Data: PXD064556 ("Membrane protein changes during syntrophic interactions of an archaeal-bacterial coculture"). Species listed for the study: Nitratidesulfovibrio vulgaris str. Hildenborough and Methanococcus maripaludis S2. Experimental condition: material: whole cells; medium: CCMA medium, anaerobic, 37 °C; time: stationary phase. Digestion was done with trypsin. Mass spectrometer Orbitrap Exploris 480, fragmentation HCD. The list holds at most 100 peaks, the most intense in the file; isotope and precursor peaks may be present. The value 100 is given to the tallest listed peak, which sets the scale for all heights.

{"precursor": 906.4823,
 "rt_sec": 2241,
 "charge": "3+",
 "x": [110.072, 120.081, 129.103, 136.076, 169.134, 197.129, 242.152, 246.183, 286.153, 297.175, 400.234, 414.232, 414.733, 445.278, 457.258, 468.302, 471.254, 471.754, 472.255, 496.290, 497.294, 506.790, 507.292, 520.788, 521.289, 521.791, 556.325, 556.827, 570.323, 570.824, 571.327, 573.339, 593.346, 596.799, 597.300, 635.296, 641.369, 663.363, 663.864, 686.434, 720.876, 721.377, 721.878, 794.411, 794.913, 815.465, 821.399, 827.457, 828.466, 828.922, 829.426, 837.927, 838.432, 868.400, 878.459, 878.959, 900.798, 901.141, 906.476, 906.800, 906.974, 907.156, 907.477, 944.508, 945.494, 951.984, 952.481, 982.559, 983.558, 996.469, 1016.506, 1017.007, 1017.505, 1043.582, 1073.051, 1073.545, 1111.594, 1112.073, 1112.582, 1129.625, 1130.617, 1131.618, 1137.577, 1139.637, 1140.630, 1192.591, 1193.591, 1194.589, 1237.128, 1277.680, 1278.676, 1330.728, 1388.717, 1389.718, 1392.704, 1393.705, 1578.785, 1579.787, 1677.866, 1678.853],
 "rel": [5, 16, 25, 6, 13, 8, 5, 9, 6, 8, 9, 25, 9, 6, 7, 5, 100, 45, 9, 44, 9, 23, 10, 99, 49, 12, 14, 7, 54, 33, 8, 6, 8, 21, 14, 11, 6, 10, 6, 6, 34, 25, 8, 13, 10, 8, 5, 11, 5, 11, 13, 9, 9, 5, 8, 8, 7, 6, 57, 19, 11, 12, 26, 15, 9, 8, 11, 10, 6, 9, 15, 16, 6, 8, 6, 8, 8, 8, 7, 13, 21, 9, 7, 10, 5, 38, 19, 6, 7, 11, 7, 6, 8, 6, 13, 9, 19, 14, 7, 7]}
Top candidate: REPLPPHNVVWDFSVEELQQAKV
Confidence: 99%
Calculated monoisotopic mass: 2716.3973 Da
Mass error: +10.2 ppm
Intensity explained: 72%
Source protein: Aldehyde:ferredoxin oxidoreductase, tungsten-containing (aor, Q72CV4)
Location: 554-576
Observed mass: 2716.425 Da
Stretches of unproven order: R1-E2, P3-L4, P6-H7, Q20-A21, K22-V23
Ions assigned: 471.25 b8 2+, 520.79 b9 2+, 906.48 p 3+, 570.32 b10 2+, 521.29 b9 2+ isotope, 471.75 b8 2+ isotope, 496.29 b4, 1192.59 b20-NH3 2+, 720.88 b12 2+, 570.82 b10 2+ isotope, 414.23 b7 2+, 721.38 b12 2+ isotope, 1130.62 y10, 1578.79 y13, 1017.01 b17 2+ isotope, 120.08 imm. F, 1016.51 b17 2+, 944.51 y8, 1579.79 y13 isotope, 794.41 b13 2+, 1392.70 y12, 829.43 b14-H2O 2+ isotope, 521.79 b9 2+ 2nd isotope, 1277.68 y11, 828.92 b14-H2O 2+, 952.48 b16 2+ isotope, 827.46 b7, 1139.64 b10, 794.91 b13 2+ isotope, 663.36 b11 2+, 1393.71 y12 isotope, 1131.62 y10 isotope, 837.93 b14 2+, 414.73 b7 2+ isotope, 246.18 y2, 838.43 b14 2+ isotope, 497.29 b4 isotope, 472.26 b8 2+ 2nd isotope, 1073.55 b18 2+ isotope, 1043.58 y9, 571.33 b10 2+ 2nd isotope, 297.18 b5 2+, 878.46 b15-H2O 2+, 878.96 b15-H2O 2+ isotope, 593.35 b5, 721.88 b12 2+ 2nd isotope, 951.98 b16 2+, 815.47 y7, 1278.68 y11 isotope, 900.80 p-NH3 3+, 1677.87 y14, 573.34 y5, 286.15 b2, 1017.51 b17 2+ 2nd isotope, 663.86 b11 2+ isotope, 445.28 y4, 1073.05 b18 2+, 110.07 imm. H, 828.47 b7 isotope
Looks chimeric with: VAAILKGDVDFISPVPVQDYDQLSK (3+, m/z 906.49): 242.15 b3, 982.56 b10, 996.47 y8, 1129.63 b11, 1388.72 y12